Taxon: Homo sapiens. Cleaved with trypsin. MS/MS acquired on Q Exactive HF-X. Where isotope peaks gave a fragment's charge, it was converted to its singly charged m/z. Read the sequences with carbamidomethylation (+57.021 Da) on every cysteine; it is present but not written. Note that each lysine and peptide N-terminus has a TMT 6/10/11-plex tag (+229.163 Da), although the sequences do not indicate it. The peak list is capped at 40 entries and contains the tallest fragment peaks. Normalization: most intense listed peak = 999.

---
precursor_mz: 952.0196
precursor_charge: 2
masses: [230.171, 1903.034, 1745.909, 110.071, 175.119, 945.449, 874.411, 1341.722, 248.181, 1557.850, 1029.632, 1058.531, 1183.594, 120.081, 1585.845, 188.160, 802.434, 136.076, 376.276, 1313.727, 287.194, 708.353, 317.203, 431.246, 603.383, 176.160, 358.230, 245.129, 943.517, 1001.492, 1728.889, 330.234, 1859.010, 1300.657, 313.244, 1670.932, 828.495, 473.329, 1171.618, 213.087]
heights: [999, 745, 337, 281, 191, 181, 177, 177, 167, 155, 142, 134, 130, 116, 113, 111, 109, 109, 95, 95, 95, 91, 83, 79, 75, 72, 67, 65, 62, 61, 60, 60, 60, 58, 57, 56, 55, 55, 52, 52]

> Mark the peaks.
mz,ion
230.171,intact tag
1903.034,precursor
175.119,y1
945.449,b8
874.411,b7
1029.632,y9
1058.531,b9
287.194,b1
603.383,y5
358.230,b2
943.517,precursor-NH3^2
330.234,a2
1300.657,b11
1171.618,b10

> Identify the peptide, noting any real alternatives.
GAGTNEDALIEILTTR, 0.99

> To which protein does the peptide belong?
Annexin A3 (ANXA3, P12429), residues 105 to 120.

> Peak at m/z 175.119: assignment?
m/z 175.119 is identified as y1, representing the last residue (R), charge 1+.

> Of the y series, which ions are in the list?
y1, y5 and y9.